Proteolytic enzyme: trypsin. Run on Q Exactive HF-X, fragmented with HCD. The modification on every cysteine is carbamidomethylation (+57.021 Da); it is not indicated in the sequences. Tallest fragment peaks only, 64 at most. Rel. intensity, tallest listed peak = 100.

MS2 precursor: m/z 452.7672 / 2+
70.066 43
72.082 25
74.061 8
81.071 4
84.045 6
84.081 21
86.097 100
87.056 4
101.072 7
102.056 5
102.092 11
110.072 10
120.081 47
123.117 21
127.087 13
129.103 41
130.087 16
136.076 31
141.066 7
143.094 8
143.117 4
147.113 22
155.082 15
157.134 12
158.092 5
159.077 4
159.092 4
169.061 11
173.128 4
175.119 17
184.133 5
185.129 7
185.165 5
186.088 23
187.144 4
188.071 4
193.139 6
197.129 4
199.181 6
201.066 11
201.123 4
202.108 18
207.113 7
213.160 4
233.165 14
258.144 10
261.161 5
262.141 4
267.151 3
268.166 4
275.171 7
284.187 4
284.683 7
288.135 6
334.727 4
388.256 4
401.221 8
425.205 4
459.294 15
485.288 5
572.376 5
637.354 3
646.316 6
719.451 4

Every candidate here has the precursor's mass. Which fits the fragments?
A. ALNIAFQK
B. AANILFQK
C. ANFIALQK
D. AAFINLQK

C
A count of matched b and y ions gives 3 for A, 3 for B, 7 for C and 3 for D.

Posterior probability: 99%
Ion assignments:
- 86.10: immonium L/I
- 120.08: immonium F
- 129.10: y1-H2O
- 186.09: b2
- 147.11: y1
- 84.08: immonium K-NH3
- 130.09: y1-NH3
- 459.29: y4
- 169.06: b2-NH3
- 258.14: y2-NH3
- 101.07: immonium Q
- 275.17: y2
- 84.05: immonium Q-NH3
- 572.38: y5
- 158.09: a2
- 388.26: y3
- 87.06: immonium N
- 719.45: y6